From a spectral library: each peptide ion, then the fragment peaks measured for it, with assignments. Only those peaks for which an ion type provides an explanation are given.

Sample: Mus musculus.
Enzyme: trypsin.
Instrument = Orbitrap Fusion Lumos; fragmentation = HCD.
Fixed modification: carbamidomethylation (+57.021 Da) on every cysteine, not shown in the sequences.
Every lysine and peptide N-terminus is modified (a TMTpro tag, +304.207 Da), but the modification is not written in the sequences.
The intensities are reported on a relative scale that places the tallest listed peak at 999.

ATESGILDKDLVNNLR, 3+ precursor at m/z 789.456
1503.879 = 109 "y10"
1276.763 = 118 "y8 iso1"
1275.761 = 101 "y8"
1091.595 = 260 "b8"
863.482 = 223 "b6"
843.470 = 237 "y7"
837.502 = 123 "y12 2+"
819.968 = 351 "b10 2+"
783.787 = 125 "precursor-NH3 3+"
750.397 = 379 "b5"
728.442 = 999 "y6"
638.389 = 313 "y8 2+"
615.359 = 133 "y5"
606.341 = 171 "b3"
516.290 = 266 "y4"
499.262 = 160 "y4-NH3"
402.246 = 145 "y3"
376.252 = 355 "b1"
348.257 = 121 "a1"
305.215 = 349 "whole tag"
288.203 = 91 "y2"
175.119 = 470 "y1"
Match probability: 0.99

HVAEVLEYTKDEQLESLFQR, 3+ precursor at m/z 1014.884
1264.618 = 143 "y10"
1251.654 = 124 "y18 2+"
1245.677 = 93 "b8"
1149.591 = 577 "y9"
1131.587 = 74 "y9-H2O"
1082.618 = 207 "b7"
1076.086 = 105 "b13 2+"
1020.548 = 208 "y8"
1009.216 = 65 "precursor-NH3 3+"
981.026 = 64 "y13 2+"
953.575 = 127 "b6"
947.532 = 92 "b11 2+"
892.491 = 166 "y7"
840.489 = 238 "b5"
779.412 = 151 "y6"
741.421 = 478 "b4"
650.364 = 442 "y5"
612.382 = 268 "b3"
541.343 = 456 "b2"
513.348 = 118 "a2"
450.248 = 120 "y3"
442.274 = 999 "b1"
420.748 = 181 "b5 2+"
414.278 = 415 "a1"
371.214 = 261 "b4 2+"
305.215 = 251 "whole tag"
303.177 = 70 "y2"
300.155 = 63 "internal-VAE"
175.119 = 294 "y1"
171.112 = 48 "internal-VA"
136.076 = 57 "immonium Y"
120.081 = 57 "immonium F"
110.071 = 142 "immonium H"
Match probability: 0.99